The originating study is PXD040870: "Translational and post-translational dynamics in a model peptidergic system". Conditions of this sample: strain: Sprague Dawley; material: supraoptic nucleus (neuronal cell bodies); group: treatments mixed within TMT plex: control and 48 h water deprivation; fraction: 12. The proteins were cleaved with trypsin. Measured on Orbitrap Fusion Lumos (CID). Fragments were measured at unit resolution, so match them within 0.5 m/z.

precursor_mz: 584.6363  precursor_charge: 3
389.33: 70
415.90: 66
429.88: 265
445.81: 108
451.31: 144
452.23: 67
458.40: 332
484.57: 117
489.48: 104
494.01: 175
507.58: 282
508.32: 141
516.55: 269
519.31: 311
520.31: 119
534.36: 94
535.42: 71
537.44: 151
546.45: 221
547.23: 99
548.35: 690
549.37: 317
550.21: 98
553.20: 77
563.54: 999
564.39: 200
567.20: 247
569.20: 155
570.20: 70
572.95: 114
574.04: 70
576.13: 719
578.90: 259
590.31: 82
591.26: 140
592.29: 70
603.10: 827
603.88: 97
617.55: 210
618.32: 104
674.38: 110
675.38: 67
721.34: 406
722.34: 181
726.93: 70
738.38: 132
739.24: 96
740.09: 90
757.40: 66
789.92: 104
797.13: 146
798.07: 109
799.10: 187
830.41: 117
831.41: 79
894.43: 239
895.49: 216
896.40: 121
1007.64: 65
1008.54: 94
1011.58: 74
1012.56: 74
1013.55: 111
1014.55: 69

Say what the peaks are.
y(4) at 534.36; y(5) +G at 591.26; y(6) +M(ox) at 738.38; y(8) +GV at 894.43; y(9)²⁺ +H at 516.55; y(11)²⁺ +AM at 617.55; b(2) +(tmtpro)-VD at 519.31; b(3) +A at 590.31; b(4) +M at 721.34; b(5)²⁺ +H at 429.88; b(6)²⁺ +G at 458.40; precursor-H2O³⁺ at 578.90; b(2)+i at 520.31; y(5)+i at 592.29; b(4)+i at 722.34

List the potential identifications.
(tmtpro)-VDAMHGVM(ox)GPYVR
How sure: 99%
Other contenders: none

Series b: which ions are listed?
b2, b3, b4, b5 and b6.

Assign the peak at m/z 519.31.
m/z 519.31 is assigned as b(2), that is, the first 2 residues (VD), charge 1+.

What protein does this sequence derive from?
Phosphoglucomutase-like protein 5 (Pgm5, D3ZVR9), residues 227 to 239.